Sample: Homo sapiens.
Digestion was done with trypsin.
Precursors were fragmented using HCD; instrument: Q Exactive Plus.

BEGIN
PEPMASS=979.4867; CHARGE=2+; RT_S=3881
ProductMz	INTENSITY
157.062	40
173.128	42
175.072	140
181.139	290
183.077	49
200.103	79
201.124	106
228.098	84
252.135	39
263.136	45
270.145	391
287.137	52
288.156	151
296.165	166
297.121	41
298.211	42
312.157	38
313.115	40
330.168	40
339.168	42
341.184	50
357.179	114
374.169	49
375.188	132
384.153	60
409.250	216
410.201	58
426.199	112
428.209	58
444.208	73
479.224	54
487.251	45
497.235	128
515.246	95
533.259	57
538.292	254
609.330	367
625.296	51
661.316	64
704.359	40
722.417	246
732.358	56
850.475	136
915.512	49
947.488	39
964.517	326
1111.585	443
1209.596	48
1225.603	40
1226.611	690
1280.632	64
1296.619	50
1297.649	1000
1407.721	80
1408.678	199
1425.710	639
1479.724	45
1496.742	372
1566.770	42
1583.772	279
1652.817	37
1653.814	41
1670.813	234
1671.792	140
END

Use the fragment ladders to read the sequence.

The precursor's neutral mass is 1956.959 Da, given m/z 979.4867 and charge 2+.

From the C-terminus, the y series, with water plus one proton (19.018) as its origin:
y1 181.139: +162.121 = R(+6.02)
y2 296.165: +115.026 = D
y3 409.250: +113.085 = L/I
y4 538.292: +129.042 = E
y5 609.330: +71.038 = A
y6 722.417: +113.087 = L/I
y7 850.475: +128.058 = Q
y8 964.517: +114.042 = N
y9 1111.585: +147.068 = F
y10 1226.611: +115.026 = D
y11 1297.649: +71.038 = A
y12 1425.710: +128.061 = Q
y13 1496.742: +71.032 = A
y14 1583.772: +87.030 = S
y15 1670.813: +87.041 = S
MH+ exceeds the last y ion by 287.15, corresponding to a gap consistent with M + R

b series read N-terminus first; origin at a proton (1.007):
b2 175.072: +174.065 = a gap consistent with A + C, or S + S
b3 288.156: +113.084 = L/I
b4 375.188: +87.032 = S
b6 533.259: +158.071 = a gap consistent with A + S, or G + T
b7 661.316: +128.057 = Q
b8 732.358: +71.042 = A

Combined: <gap 174.065>LSSAQADFNQLAELDR[Label:13C(6)]. These steps give only the mass of each gap. L stands for leucine or isoleucine, which have the same mass.

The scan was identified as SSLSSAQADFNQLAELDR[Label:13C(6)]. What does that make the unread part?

SS weighs 174.064, for the gap of 174.065.
Total: 1956.948 Da calculated, 1956.959 Da from the precursor.

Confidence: near certain, 99%
Peak identities:
1297.649  y11
1226.611  y10
1425.710  y12
1111.585  y9
270.145  b3-H2O
1496.742  y13
609.330  y5
964.517  y8
181.139  y1
1583.772  y14
538.292  y4
722.417  y6
1670.813  y15
409.250  y3
1408.678  y12-NH3
296.165  y2
288.156  b3
175.072  b2
850.475  y7
375.188  b4
357.179  b4-H2O
201.124  int(SL)
515.246  b6-H2O
200.103  int(AQ)
444.208  b5-H2O
1280.632  y11-NH3
661.316  b7
533.259  b6
732.358  b8
287.137  int(SAQ)
374.169  int(SSAQ)
1209.596  y10-NH3
1479.724  y13-NH3
173.128  int(SL-CO)
157.062  b2-H2O
704.359  y12-H2O++
947.488  y8-NH3